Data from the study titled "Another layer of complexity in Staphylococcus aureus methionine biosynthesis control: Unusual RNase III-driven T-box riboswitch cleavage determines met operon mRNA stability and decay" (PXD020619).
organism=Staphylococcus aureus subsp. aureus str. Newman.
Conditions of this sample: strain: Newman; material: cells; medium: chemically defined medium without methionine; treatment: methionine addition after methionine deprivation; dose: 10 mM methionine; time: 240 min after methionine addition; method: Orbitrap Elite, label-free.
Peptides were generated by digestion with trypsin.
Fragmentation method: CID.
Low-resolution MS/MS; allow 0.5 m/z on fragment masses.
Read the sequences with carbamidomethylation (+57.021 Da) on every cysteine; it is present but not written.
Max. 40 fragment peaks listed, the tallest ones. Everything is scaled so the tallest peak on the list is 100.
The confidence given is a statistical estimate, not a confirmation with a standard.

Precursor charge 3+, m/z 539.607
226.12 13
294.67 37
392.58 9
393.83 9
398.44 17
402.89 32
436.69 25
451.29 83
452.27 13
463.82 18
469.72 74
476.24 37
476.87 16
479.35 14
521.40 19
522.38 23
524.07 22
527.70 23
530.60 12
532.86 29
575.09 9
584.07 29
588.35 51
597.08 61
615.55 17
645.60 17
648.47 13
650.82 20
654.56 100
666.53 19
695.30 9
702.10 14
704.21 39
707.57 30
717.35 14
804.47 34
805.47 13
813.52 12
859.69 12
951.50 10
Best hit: (-17.03)-QVVDKLFSEHFER, probability 99%
Modified residues: cyclisation to pyroglutamate on the N-terminus | Chemical formula: C74H109N19O22 | Theoretical neutral mass: 1615.7995 Da | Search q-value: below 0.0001 | Order not shown by the fragments: Q1-V2, F11-R13
Annotation: y3 at 451.29, y4 at 588.35, y4++ at 294.67, y5 at 717.35, y6 at 804.47, y6++ at 402.89, y7 at 951.50, y7++ at 476.24, y8++ at 532.86, y9++ at 597.08, y10++ at 654.56, y11++ at 704.21, y11+++ at 469.72, b6 at 666.53, b7 at 813.52, b10++ at 584.07, b10-H2O++ at 575.09, b7-H2O++ or y9+++ at 398.44, b11-H2O++ or b6-H2O at 648.47, y3 isotope at 452.27, y6 isotope at 805.47